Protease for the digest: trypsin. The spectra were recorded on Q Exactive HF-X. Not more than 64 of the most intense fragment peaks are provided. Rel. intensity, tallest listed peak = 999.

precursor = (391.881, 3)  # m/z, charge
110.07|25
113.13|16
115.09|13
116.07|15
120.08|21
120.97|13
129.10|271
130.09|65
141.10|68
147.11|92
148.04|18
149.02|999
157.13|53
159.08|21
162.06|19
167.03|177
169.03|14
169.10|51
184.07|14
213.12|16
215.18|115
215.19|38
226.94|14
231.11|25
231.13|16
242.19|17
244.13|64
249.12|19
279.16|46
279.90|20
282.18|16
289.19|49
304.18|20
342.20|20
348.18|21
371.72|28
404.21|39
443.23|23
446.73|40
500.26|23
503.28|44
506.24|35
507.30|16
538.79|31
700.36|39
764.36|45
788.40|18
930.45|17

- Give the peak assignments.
  y1-H2O+	129.10
y1+	147.11
a2+	141.10
y1-NH3+	130.09
b2+	169.10
y3+	289.19
y7+	764.36
y5+	503.28
y8++	446.73
y7-CH4SO+	700.36
y4+	404.21
y10++	538.79
b8++	443.23
b5-NH3+	507.30
b3+	282.18

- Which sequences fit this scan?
  * PALKNM(ox)VDAAK | 99%

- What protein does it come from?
  5-methyltetrahydropteroyltriglutamate--homocysteine methyltransferase 1 (MS1, O50008), residues 745 to 755 (shared; other genes: 1).